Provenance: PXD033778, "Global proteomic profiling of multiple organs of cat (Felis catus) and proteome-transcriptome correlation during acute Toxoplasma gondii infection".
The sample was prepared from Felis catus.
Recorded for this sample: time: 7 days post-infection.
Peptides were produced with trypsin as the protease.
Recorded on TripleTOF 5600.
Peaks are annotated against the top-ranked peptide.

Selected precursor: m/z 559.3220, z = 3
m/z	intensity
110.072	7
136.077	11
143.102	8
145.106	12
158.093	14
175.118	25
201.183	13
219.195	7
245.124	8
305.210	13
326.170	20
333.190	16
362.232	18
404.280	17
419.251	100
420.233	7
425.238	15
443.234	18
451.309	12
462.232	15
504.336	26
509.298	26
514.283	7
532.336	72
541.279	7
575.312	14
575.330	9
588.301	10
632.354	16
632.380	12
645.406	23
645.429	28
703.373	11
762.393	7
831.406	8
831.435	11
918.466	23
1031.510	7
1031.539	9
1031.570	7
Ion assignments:
mz,ion
158.093,y1-NH3
175.118,y1
245.124,y2-NH3
305.210,cleaved tag
333.190,y3
419.251,b1
462.232,y4
504.336,a2
532.336,b2
575.312,y5
645.429,b3
703.373,y6
831.435,y8
918.466,y9
1031.539,y10
Best candidate: (itraq8)-NLLLSGAQLEASR
Estimated probability: 99%
Mass error: -7.7 ppm
Explained intensity: 56%
Cleavages seen: 10 of 12
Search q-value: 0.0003
Order not shown by the fragments: G6-A7, A11-S12